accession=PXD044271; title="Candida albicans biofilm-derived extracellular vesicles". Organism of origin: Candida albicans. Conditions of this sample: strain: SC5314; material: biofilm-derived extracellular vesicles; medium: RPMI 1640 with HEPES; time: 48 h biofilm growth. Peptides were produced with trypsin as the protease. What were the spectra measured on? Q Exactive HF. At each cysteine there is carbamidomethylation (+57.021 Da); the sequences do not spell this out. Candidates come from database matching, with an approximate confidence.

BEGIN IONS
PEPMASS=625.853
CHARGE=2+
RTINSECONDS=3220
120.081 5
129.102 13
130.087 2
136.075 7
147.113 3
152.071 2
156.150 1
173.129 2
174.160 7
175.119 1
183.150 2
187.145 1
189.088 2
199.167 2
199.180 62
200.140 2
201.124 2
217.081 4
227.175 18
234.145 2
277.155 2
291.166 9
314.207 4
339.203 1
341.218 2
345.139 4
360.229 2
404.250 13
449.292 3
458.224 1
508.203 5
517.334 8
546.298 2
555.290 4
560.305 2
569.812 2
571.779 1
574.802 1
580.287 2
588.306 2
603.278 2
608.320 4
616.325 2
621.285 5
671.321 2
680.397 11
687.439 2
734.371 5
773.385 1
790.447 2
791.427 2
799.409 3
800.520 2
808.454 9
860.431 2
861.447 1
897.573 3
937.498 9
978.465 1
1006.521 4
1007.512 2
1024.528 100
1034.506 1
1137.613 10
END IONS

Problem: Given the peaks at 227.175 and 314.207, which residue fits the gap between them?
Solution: Gap 87.032: serine (S), residue mass 87.032.

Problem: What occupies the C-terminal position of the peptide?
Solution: Lysine (K).

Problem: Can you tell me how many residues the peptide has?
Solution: Residues: 11.

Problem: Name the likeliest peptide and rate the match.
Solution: IISEQYLLGSK, almost certain, 99%

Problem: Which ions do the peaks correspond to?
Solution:
y1-H2O: 129.102
y1-NH3: 130.087
imm Y: 136.075
y1: 147.113
int(IS-CO): 173.129
int(SE-CO): 189.088
a2: 199.180
int(IS): 201.124
int(SE): 217.081
b2: 227.175
y2: 234.145
int(YL): 277.155
y3: 291.166
b3: 314.207
int(SEQ): 345.139
y4: 404.250
int(ISEQ): 458.224
int(SEQY): 508.203
y5: 517.334
y10-H2O^2: 560.305
y6: 680.397
b6: 734.371
y7-H2O: 790.447
y7-NH3: 791.427
y7: 808.454
y8: 937.498
y9-H2O: 1006.521
y9: 1024.528
y10: 1137.613

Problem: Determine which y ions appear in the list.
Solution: y1, y2, y3, y4, y5, y6, y7, y8, y9 and y10.